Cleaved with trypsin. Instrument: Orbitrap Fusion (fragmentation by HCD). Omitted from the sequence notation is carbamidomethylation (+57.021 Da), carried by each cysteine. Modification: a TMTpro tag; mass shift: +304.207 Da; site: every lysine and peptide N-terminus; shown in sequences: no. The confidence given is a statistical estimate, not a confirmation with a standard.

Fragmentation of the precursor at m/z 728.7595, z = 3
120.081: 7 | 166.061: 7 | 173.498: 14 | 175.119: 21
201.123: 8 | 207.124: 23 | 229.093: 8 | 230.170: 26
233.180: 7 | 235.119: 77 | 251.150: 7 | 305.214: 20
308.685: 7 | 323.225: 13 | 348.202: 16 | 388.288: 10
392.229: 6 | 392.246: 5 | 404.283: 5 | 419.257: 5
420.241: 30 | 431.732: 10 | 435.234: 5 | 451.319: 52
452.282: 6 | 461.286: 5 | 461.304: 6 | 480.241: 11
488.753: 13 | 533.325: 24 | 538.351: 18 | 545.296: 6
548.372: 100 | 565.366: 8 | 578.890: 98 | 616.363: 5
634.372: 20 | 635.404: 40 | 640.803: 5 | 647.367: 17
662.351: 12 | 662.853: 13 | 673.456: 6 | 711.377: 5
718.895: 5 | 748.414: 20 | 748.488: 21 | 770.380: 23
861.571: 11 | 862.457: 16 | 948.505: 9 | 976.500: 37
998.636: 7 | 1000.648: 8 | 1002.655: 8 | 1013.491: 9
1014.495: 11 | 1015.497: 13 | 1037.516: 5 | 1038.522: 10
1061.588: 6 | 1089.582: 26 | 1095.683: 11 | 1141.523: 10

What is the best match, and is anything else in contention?
1. DLTNNNIPHLLSPK 0.99

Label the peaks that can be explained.
- 548.372: y2
- 235.119: internal-PH
- 451.319: y1
- 635.404: y3
- 976.500: b6
- 420.241: b1
- 1089.582: b7
- 533.325: b2
- 207.124: internal-PH-CO
- 748.488: y4
- 305.214: tag ion
- 634.372: b3
- 748.414: b4
- 862.457: b5
- 348.202: internal-IPH
- 662.853: b9 2+ M+1
- 662.351: b9 2+
- 1095.683: y7
- 861.571: y5
- 948.505: a6
- 201.123: internal-LS
- 229.093: internal-NN
- 251.150: internal-HL
- 998.636: y6
- 1061.588: a7
- 461.286: internal-IPHL
- 392.246: a1
- 718.895: b10 2+
- 616.363: b3-H2O

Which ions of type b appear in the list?
b1, b2, b3, b4, b5, b6, b7, b9 and b10.

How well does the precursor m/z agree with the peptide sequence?
Theoretical m/z = 728.7593, thus error = +0.3 ppm.

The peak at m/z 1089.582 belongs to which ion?
The m/z 1089.582 peak is b7, meaning the first 7 residues (DLTNNNI), charge 1+.